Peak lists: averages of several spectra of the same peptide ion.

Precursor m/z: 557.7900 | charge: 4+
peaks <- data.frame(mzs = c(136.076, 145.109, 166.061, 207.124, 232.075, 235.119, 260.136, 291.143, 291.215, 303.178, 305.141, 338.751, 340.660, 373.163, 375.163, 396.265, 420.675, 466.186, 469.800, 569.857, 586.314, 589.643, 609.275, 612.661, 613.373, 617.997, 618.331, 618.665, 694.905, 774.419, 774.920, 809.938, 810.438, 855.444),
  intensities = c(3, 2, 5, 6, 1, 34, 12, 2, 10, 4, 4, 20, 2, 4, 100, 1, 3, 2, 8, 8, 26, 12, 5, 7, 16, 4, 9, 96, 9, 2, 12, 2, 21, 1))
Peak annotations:
Imm-Y	136.08
intact tag	145.11
PH-28 internal	207.12
AC[Carbamidomethyl] internal	232.08
PH internal	235.12
b1	260.14
y1	291.22
b4^2+	305.14
y3^2+	338.75
b5^2+	340.66
b2	375.16
y4^2+	396.27
b6^2+	420.68
PHAC[Carbamidomethyl] internal	466.19
y5^2+	469.80
y7^2+	569.86
y12^3+	586.31
b4	609.28
y8^2+	613.37
y13^3+	618.67
y9^2+	694.91
y10^2+	774.92
y11^2+	810.44
Likeliest peptide: [iTRAQ4plex]-DDPHAC[Carbamidomethyl]YSTVFDK[iTRAQ4plex]LK[iTRAQ4plex]
How sure: 99%
Chemical formula: C91[13C]9H154N23[15N]3O29S
Intensity explained: 89%
Backbone bonds with an ion: 12 of 14
Stretches of unproven order: T9-V10, K13-L14

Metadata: organism=Plasmodium falciparum. Dissociation method: HCD.